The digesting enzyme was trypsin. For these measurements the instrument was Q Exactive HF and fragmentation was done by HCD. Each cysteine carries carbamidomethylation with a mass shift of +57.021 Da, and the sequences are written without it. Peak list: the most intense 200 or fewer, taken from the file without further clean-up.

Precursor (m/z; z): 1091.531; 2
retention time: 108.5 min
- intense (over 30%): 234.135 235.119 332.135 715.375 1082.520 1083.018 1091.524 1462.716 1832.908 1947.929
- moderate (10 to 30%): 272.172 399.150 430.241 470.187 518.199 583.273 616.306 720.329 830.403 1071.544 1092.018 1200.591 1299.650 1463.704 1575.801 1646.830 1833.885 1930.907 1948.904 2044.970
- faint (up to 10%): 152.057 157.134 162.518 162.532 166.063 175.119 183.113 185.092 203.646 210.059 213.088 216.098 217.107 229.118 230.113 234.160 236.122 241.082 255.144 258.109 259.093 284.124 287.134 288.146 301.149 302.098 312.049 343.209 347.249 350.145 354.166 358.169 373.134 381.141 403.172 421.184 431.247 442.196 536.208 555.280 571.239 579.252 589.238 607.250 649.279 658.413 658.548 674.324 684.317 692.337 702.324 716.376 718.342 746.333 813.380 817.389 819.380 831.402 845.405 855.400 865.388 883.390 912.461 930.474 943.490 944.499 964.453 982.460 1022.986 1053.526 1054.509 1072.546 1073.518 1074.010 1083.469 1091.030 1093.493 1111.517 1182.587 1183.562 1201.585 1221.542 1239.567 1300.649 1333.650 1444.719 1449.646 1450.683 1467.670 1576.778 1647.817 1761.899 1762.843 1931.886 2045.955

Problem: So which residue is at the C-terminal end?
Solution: Arginine (R)

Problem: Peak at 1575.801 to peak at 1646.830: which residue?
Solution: Peak-to-peak difference 71.029; matches alanine (A), residue mass 71.037.

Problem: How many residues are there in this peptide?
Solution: 20 residues long.

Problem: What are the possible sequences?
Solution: HPDADALYVEQIDVGESAPR (99%)

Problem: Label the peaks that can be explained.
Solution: {"175.12": "y1", "185.09": "internal PD-CO", "213.09": "internal PD", "217.11": "b2-H2O", "229.12": "internal VE", "230.11": "internal EQ-CO", "235.12": "b2", "236.12": "b2 isotope", "255.14": "y2-NH3", "258.11": "internal EQ", "272.17": "y2", "284.12": "internal PDA", "302.10": "internal DAD", "332.14": "b3-H2O", "343.21": "y3", "350.15": "b3", "373.13": "internal DADA", "399.15": "internal PDAD", "403.17": "b4-H2O", "421.18": "b4", "430.24": "y4", "431.25": "y4 isotope", "470.19": "internal PDADA", "518.20": "b5-H2O", "536.21": "b5", "579.25": "a6", "583.27": "internal PDADAL", "589.24": "b6-H2O", "607.25": "b6", "616.31": "y6", "692.34": "a7", "702.32": "b7-H2O", "715.38": "y7", "716.38": "y7 isotope", "720.33": "b7", "813.38": "y8-NH3", "830.40": "y8", "831.40": "y8 isotope", "855.40": "a8", "865.39": "b8-H2O", "883.39": "b8", "943.49": "y9", "944.50": "y9 isotope", "964.45": "b9-H2O", "982.46": "b9", "1022.99": "y19++", "1053.53": "y10-H2O", "1054.51": "y10-NH3", "1071.54": "y10", "1072.55": "y10 isotope", "1082.52": "precursor-H2O++", "1083.02": "precursor-H2O++ isotope", "1091.52": "precursor++", "1092.02": "precursor++ isotope", "1093.49": "b10-H2O", "1111.52": "b10", "1182.59": "y11-H2O", "1183.56": "y11-NH3", "1200.59": "y11", "1201.59": "y11 isotope", "1221.54": "b11-H2O", "1239.57": "b11", "1299.65": "y12", "1300.65": "y12 isotope", "1444.72": "y13-H2O", "1449.65": "b13-H2O", "1462.72": "y13", "1467.67": "b13", "1575.80": "y14", "1646.83": "y15", "1832.91": "y17", "1930.91": "y18-NH3", "1947.93": "y18", "2044.97": "y19"}

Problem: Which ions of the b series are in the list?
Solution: b2, b3, b4, b5, b6, b7, b8, b9, b10, b11 and b13.

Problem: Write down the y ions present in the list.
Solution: y1, y2, y3, y4, y6, y7, y8, y9, y10, y11, y12, y13, y14, y15, y17, y18 and y19.

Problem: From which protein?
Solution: Methionine--tRNA ligase, cytoplasmic (mars-1, Q20970, Caenorhabditis elegans), residues 773 to 792.